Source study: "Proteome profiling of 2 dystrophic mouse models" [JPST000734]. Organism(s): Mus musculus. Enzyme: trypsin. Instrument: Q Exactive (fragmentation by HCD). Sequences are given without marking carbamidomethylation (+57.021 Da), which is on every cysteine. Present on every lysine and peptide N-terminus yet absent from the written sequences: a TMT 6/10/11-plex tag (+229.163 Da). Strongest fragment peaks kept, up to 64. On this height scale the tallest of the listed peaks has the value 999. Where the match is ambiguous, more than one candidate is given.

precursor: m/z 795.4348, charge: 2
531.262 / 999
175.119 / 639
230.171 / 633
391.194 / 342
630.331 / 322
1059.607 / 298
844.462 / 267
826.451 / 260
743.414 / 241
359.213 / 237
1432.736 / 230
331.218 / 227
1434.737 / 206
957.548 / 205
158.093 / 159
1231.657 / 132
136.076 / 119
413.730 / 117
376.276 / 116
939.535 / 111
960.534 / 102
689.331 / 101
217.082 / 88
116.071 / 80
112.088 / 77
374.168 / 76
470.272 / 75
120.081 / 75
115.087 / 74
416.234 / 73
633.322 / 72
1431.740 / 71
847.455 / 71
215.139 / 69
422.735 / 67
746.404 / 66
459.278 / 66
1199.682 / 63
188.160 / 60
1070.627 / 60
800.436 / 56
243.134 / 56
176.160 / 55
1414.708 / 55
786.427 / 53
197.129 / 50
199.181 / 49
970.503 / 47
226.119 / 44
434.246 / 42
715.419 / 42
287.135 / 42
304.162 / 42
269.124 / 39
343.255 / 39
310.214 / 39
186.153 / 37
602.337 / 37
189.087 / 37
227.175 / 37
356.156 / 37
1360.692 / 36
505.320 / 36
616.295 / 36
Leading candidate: EGDVLTLLESER [0.99]
Modified residues: only the fixed ones
Molecular formula: C65[13C]4H117N16[15N]O25
Precursor error: +2.5 ppm
Explained intensity: 76%
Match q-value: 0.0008
Organism: Mus musculus
Assigned peaks: y1 +R (175.119); y2 +E (304.162); y3 +S (391.194); y5 +LE (633.322); y6 +L (746.404); y7 +T (847.455); y8 +L (960.534); y9 +V (1059.607); y11 +GD (1231.657); b1 +E (359.213); b2 +G (416.234); b3 +D (531.262); b4 +V (630.331); b5 +L (743.414); b6 +T (844.462); b7 +L (957.548); b8 +L (1070.627); b9 +E (1199.682); y1-NH3 (158.093); y2-NH3 (287.135); y3-NH3 (374.168); y5-NH3 (616.295); b6-H2O (826.451); b7-H2O (939.535); a1 (331.218); a4 (602.337); a5 (715.419); precursor-H2O²⁺ (786.427); internal ES-CO (189.087); internal LT-H2O (197.129); internal LL-CO (199.181); internal LT (215.139); internal ES (217.082); internal LL (227.175); internal LE (243.134); imm(R-NH3) (112.088); whole tag (230.171)